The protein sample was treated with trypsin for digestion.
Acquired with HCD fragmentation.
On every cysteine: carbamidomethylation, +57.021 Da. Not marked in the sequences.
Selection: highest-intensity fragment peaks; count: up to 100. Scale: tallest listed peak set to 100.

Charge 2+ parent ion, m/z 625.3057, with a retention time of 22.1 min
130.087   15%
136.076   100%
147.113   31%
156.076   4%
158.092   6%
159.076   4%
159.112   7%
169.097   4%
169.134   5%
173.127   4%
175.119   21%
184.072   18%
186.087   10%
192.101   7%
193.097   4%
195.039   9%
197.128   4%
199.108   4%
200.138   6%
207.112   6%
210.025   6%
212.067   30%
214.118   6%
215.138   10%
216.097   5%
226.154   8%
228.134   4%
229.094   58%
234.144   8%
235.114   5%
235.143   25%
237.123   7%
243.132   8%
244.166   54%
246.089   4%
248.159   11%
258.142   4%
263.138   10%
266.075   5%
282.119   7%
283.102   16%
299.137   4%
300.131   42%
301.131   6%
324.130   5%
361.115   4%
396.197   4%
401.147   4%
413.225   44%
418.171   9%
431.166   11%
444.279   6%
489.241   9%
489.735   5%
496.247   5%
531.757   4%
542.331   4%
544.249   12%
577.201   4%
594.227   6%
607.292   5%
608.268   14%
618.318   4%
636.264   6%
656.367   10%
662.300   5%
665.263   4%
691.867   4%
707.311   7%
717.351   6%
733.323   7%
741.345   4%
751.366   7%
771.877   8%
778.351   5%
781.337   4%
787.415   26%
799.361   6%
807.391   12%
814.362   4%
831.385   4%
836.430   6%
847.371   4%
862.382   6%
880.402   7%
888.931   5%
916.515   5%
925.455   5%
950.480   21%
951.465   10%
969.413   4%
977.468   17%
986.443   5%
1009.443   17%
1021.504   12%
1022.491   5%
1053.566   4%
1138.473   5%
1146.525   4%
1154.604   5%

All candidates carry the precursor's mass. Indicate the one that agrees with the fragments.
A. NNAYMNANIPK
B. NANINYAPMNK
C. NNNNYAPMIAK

Answer: A (NNAYMNANIPK).

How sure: near certain
Marked peaks: Y immonium (136.08); b2+ (229.09); y2+ (244.17); b3+ (300.13); y1+ (147.11); b2-NH3+ (212.07); y7+ (787.42); y8+ (950.48); b3-NH3+ (283.10); y1-NH3+ (130.09); internal-NA (186.09); y2-H2O+ (226.15); b3-H2O+ (282.12); internal-NA-CO (158.09); internal-NI-CO (200.14); internal-NI (228.13); y5+ (542.33)